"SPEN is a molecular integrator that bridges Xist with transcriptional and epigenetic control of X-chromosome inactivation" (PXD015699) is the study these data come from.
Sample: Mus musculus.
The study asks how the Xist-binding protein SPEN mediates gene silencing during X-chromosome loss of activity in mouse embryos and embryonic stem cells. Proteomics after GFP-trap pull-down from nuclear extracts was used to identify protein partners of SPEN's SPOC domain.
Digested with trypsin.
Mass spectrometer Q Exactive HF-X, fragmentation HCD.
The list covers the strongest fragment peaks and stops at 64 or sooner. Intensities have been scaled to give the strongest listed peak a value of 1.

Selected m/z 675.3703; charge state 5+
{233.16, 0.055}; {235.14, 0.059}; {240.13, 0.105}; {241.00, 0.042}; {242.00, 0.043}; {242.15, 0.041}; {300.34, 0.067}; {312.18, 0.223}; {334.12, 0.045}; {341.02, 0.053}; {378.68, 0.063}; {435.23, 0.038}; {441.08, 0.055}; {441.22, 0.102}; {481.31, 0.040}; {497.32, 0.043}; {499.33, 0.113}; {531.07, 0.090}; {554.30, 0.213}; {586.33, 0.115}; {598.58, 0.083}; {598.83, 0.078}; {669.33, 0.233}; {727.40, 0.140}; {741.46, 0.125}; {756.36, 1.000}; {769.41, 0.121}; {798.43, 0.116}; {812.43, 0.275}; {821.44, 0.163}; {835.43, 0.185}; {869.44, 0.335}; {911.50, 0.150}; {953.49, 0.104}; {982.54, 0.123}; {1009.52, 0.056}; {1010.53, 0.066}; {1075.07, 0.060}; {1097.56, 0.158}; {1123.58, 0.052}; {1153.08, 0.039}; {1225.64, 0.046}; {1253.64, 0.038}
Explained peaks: 312.18: y2; 378.68: y6++; 435.23: y7++; 441.22: y3; 481.31: b5-H2O; 499.33: b5; 554.30: y4; 669.33: y5; 741.46: b7; 756.36: y6; 812.43: y14-NH3++; 835.43: y22+++; 869.44: y7; 953.49: y16++; 982.54: y8; 1009.52: b19-NH3++; 1097.56: y9; 1225.64: y10
Interpretation: KGLSIIEKAEGDLIHQSQSLKDLISDLEHR [90%]
Elemental formula: C146H246N42O49
Mass error: +3.0 ppm
Bonds covered: 13 of 29
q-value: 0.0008
Protein match: Tripartite motif-containing protein 6 (Trim6, Q8BGE7)
Position in protein: 211-240